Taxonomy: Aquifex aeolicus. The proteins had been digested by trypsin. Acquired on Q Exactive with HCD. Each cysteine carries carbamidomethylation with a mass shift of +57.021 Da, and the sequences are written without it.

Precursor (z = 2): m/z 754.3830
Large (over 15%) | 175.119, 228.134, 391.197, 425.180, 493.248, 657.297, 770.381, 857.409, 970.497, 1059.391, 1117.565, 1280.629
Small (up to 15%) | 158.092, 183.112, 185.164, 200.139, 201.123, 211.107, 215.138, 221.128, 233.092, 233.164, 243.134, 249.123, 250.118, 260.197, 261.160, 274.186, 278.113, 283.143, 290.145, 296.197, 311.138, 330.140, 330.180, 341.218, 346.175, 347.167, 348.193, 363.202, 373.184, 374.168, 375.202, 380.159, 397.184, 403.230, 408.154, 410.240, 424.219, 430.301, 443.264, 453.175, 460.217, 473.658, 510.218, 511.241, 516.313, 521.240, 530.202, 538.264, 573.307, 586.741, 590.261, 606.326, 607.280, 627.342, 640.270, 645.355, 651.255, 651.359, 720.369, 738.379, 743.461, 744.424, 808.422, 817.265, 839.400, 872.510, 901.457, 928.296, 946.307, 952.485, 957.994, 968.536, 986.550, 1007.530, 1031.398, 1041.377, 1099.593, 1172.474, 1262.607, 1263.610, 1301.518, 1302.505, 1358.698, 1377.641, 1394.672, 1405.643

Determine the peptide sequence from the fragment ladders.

A precursor at m/z 754.3830 with charge 2+ means a neutral mass of 1506.751 Da.

We read the y series from the C-terminus, starting from water plus a proton (19.018):
y1 175.119: +156.101 = R
y2 290.145: +115.026 = D
y3 347.167: +57.022 = G
y5 657.297: +310.130 = possibly F + Y
y6 770.381: +113.084 = L/I
y7 857.409: +87.028 = S
y8 970.497: +113.088 = L/I
y9 1117.565: +147.068 = F
y10 1280.629: +163.064 = Y
y11 1394.672: +114.043 = N
Mass difference, last y ion to MH+: 113.09 = L/I

b series read N-terminus first; origin at a proton (1.007):
b2 228.134: +227.127 = possibly A + R, or L/I + N, or Q + V
b3 391.197: +163.063 = Y
b4 538.264: +147.067 = F
b6 738.379: +200.115 = possibly L/I + S, or T + V

These steps get as far as LNYFLSL[gap 310.130]GDR, leaving the gaps open. Mass does not tell L from I, so L stands for either.

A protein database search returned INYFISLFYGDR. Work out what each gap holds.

310.130 = FY (calculated 310.132)
Its calculated mass is 1506.751 Da, and the precursor gives 1506.751.

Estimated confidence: 99%
Explained peaks:
| m/z | ion |
|---|---|
| 175.12 | y1 |
| 290.15 | y2 |
| 347.17 | y3 |
| 657.30 | y5 |
| 770.38 | y6 |
| 857.41 | y7 |
| 970.50 | y8 |
| 1117.57 | y9 |
| 1280.63 | y10 |
| 1394.67 | y11 |
| 228.13 | b2 |
| 391.20 | b3 |
| 538.26 | b4 |
| 738.38 | b6 |
| 158.09 | y1-17 |
| 330.14 | y3-17 |
| 640.27 | y5-17 |
| 839.40 | y7-18 |
| 952.49 | y8-18 |
| 1262.61 | y10-18 |
| 1263.61 | y10-17 |
| 1377.64 | y11-17 |
| 211.11 | b2-17 |
| 373.18 | b3-18 |
| 374.17 | b3-17 |
| 521.24 | b4-17 |
| 720.37 | b6-18 |
| 200.14 | a2 |
| 363.20 | a3 |
| 183.11 | internal IS-18 |
| 201.12 | internal IS |
| 233.16 | internal FI-28 |
| 250.12 | internal NY-28 |
| 261.16 | internal FI |
| 278.11 | internal NY |
| 283.14 | internal YF-28 |
| 311.14 | internal YF |
| 424.22 | internal YFI |
| 425.18 | internal NYF |
Likely also present: TFVLADEKEDELEDVVAVLK/3 at m/z 754.73, with b2 249.12, y2 260.20, b3 348.19, y4 430.30, y7 743.46, y8 872.51, y12 1358.70